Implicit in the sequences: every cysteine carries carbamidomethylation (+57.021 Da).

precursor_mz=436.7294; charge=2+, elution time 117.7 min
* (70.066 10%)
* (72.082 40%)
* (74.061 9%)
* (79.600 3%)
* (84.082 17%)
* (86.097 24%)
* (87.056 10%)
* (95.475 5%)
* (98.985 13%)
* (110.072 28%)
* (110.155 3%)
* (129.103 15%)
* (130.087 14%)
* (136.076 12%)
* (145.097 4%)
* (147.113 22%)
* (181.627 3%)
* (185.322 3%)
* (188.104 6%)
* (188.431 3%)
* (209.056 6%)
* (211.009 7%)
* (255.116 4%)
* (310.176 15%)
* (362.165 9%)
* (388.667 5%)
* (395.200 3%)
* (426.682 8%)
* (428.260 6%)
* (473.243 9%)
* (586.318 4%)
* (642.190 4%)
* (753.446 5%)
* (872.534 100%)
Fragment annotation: 147.113 is y_1+; 310.176 is y_2+; 473.243 is y_3+; 586.318 is y_4+; 129.103 is y_1-H2O+; 130.087 is y_1-NH3+; 87.056 is a_1+; 188.104 is a_2+; 74.061 is imm. T; 84.082 is imm. K-NH3; 86.097 is imm. L/I; 136.076 is imm. Y
Call: NTAIYYK [strong]
Monoisotopic mass: 871.4440 Da
Precursor mass error: +0.3 ppm
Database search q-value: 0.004
Organism: Helicobacter pylori
Neutral mass: 871.444 Da
Order not shown by the fragments: N1-A3

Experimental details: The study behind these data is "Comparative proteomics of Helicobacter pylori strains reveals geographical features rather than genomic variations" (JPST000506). Sample details: organism: Helicobacter pylori. Protease for the digest: trypsin.